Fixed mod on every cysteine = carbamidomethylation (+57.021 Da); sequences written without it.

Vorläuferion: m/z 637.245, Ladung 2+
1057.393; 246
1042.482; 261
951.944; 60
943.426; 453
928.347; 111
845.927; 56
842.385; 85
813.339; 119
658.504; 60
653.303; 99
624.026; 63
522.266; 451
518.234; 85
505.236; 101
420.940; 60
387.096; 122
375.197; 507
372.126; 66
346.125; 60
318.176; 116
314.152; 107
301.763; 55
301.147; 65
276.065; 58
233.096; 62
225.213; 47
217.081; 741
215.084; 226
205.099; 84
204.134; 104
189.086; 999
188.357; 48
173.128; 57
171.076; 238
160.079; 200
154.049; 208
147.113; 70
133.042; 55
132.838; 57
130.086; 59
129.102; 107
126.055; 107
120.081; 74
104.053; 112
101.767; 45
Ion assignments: {"147.113": "y1", "204.134": "y2", "318.176": "y3", "375.197": "y4", "522.266": "y5", "653.303": "y6", "813.339": "y7", "928.347": "y8", "1057.393": "y9", "217.081": "b2", "346.125": "b3", "129.102": "y1-H2O", "130.086": "y1-NH3", "301.147": "y3-NH3", "505.236": "y5-NH3", "189.086": "a2", "276.065": "int DC", "104.053": "imm M", "120.081": "imm F", "133.042": "imm C(cam)"}
Top hit: SEQ[+0.9840]DCMFGNGK
Reliability: 99%
Modifications: deamidation on Q3
Elemental formula: C50H76N14O21S2
Calculated mass: 1272.4751 Da
Explained intensity: 59%
Backbone bonds with an ion: 9 of 10
Protein's organism: Homo sapiens
Precursor neutral mass: 1272.475 Da
Order taken from the database: S1-E2

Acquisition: The biological source of the sample is Homo sapiens. Experimental condition: material: urine; method: MStern blot, Q Exactive, 75 min gradient, DDA. Fragmentation: HCD.